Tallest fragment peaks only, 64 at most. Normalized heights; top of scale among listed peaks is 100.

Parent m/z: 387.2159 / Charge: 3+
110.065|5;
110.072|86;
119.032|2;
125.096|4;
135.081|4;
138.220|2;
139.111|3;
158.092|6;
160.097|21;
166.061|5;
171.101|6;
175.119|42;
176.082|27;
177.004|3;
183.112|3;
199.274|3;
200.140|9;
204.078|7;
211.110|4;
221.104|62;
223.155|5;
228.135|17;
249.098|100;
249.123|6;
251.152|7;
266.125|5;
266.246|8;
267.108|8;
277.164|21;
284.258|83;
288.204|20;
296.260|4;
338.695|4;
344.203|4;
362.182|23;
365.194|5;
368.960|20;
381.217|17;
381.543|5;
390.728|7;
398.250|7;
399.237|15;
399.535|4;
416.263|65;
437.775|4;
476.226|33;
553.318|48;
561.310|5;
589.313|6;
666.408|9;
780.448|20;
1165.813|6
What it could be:
1) EHINIHQLR | very strong
Formula: C50H82N18O14; Protein: Hematopoietic lineage cell-specific protein (HCLS1, P14317); Position in protein: 50-58; Measured neutral mass: 1158.626 Da; Residues whose order the peaks leave open: none
Peak labels:
- 249.098: b2-H2O+
- 110.072: immonium H
- 416.263: y3+
- 553.318: y4+
- 175.119: y1+
- 476.226: b4-H2O+
- 362.182: b3-H2O+
- 277.164: y4++
- 288.204: y2+
- 780.448: y6+
- 381.217: p-H2O+++
- 228.135: int IN
- 399.237: y3-NH3+
- 666.408: y5+
- 200.140: int IN-CO
- 267.108: b2+
- 398.250: y3-H2O+
- 390.728: y6++
- 251.152: int HI
- 158.092: y1-NH3+
- 589.313: b5-H2O+
- 365.194: int HIN
- 223.155: int HI-CO
- 381.543: p-NH3+++
- 266.125: int HQ
- 344.203: y8+++

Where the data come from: organism=Homo sapiens. Fragmentation | HCD.